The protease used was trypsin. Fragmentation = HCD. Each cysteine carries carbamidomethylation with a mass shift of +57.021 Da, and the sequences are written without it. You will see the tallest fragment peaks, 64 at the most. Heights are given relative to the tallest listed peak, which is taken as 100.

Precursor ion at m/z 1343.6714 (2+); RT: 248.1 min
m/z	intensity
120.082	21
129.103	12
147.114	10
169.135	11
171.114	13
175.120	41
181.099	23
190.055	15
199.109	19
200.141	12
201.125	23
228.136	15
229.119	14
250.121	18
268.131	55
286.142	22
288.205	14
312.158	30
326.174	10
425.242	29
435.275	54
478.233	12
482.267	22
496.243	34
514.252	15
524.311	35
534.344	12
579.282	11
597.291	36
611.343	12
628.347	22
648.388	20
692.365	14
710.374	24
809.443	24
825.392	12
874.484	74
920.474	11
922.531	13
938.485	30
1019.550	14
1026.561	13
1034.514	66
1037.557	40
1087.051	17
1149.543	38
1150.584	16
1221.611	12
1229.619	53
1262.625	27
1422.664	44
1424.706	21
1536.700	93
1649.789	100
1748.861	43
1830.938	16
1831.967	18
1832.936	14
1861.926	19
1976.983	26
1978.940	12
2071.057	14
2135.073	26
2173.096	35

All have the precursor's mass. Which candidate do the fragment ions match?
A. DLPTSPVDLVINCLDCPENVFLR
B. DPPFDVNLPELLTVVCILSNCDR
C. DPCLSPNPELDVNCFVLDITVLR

A, sequence DLPTSPVDLVINCLDCPENVFLR.

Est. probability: 99%
Explained peaks:
- y13, 1649.789
- y12, 1536.700
- y7, 874.484
- y8, 1034.514
- PTS-H2O internal, 268.131
- y3, 435.275
- y21(2+), 1229.619
- y11, 1422.664
- y14, 1748.861
- y1, 175.120
- b10, 1037.557
- y9, 1149.543
- PTSPVD internal, 597.291
- PVDLV internal, 524.311
- y18, 2173.096
- b5-H2O, 496.243
- PVD internal, 312.158
- b9, 938.485
- PVDL internal, 425.242
- y10, 1262.625
- y16, 1976.983
- b7, 710.374
- a2, 201.125
- PT-H2O internal, 181.099
- PTS internal, 286.142
- PTSPV internal, 482.267
- F immonium, 120.082
- b13, 1424.706
- y5, 648.388
- PT internal, 199.109
- y15, 1861.926
- y18(2+), 1087.051
- IN internal, 228.136
- b5, 514.252
- y2, 288.205
- b2, 229.119
- b10-H2O, 1019.550
- b7-H2O, 692.365
- PT-CO internal, 171.114
- y4, 534.344
- IN-CO internal, 200.141
- b9-H2O, 920.474
- b3, 326.174